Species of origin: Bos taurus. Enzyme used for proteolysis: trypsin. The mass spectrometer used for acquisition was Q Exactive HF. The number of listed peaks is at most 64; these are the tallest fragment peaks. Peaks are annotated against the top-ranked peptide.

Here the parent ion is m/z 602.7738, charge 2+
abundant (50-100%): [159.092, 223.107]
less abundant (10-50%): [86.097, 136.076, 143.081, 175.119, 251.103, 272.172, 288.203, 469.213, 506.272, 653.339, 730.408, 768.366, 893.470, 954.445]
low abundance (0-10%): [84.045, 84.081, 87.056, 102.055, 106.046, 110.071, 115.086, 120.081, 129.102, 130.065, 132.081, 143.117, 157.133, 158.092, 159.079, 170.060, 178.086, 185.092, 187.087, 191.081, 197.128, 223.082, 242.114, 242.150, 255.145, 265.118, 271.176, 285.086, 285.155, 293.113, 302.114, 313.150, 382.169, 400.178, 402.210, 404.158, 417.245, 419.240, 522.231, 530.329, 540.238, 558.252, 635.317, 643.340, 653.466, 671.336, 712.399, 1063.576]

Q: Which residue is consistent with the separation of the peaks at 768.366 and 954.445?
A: The interval measures 186.079 and matches tryptophan (W), residue mass 186.079.

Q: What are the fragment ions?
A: Imm-F at 120.081, Imm-Y at 136.076, y1-NH3 at 158.092, Imm-W at 159.092, y1 at 175.119, a2 at 223.107, b2 at 251.103, y2-NH3 at 255.145, y2 at 272.172, int WD at 302.114, y3-NH3 at 402.210, y3 at 419.240, y7-NH3++ at 469.213, y4 at 506.272, y5 at 653.339, y6 at 768.366, y7 at 954.445

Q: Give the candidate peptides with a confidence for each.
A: SYWDFSFPR (confident, 99%)

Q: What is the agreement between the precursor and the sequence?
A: Taking 602.7747 as the calculated m/z, the error equals -1.5 ppm.